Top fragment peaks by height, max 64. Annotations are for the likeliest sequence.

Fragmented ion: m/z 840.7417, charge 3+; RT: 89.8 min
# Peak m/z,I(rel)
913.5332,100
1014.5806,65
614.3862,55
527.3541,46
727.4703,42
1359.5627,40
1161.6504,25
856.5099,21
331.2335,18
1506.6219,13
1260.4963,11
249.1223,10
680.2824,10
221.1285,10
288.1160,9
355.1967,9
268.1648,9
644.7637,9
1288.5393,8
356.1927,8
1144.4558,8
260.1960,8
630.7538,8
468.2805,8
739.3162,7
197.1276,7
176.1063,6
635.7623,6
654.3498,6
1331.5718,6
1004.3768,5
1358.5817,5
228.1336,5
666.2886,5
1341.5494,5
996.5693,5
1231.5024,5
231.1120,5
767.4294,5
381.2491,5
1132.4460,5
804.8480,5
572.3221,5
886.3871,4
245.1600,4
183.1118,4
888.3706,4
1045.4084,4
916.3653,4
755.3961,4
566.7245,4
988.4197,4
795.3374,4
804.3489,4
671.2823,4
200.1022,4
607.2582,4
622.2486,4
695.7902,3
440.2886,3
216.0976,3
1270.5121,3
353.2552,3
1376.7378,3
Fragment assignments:
y2: 260.1960
y3: 331.2335
y5: 527.3541
y6: 614.3862
y7: 727.4703
y8: 856.5099
y9: 913.5332
y10: 1014.5806
y11: 1161.6504
y14: 1376.7378
b3: 228.1336
b4: 356.1927
b7: 739.3162
b8: 886.3871
b11: 1231.5024
b12(2+): 644.7637
b13: 1359.5627
b13(2+): 680.2824
b14: 1506.6219
b15(2+): 804.3489
y10-H2O: 996.5693
y11-H2O(2+): 572.3221
b12-H2O: 1270.5121
b12-H2O(2+): 635.7623
b13-H2O: 1341.5494
b13-H2O(2+): 671.2823
b15-H2O(2+): 795.3374
b17-H2O(2+): 888.3706
b19-H2O(2+): 988.4197
a13: 1331.5718
int. PV: 197.1276
int. AQ: 200.1022
int. SGA: 216.0976
int. FT-CO: 221.1285
int. FT-H2O: 231.1120
int. FT: 249.1223
int. PVA: 268.1648
int. TGE: 288.1160
int. SPVA: 355.1967
int. PVAL: 381.2491
b15(2+)+i: 804.8480
Proposed peptide: VGAQN[Deamidated]MHFEESGAFTGEISPVALK
Probability: 95%
Not ruled out: none
PTMs: deamidation on N5
Share of listed intensity explained: 83%
Neutral mass: 2519.203 Da

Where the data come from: Species in the dataset: Escherichia coli and Bacillus subtilis subsp. subtilis 6051-HGW. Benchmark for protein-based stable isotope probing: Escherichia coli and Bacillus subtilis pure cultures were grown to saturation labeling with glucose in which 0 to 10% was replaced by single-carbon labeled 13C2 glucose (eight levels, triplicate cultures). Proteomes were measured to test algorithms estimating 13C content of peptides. Recorded for this sample: strain: ATCC 6051; material: cells; medium: Bacillus minimal medium with glucose; treatment: glucose-2-13C labeling; dose: 0% 13C2 glucose (natural abundance). The digesting enzyme was trypsin. Instrument: Q Exactive Plus (fragmentation by HCD).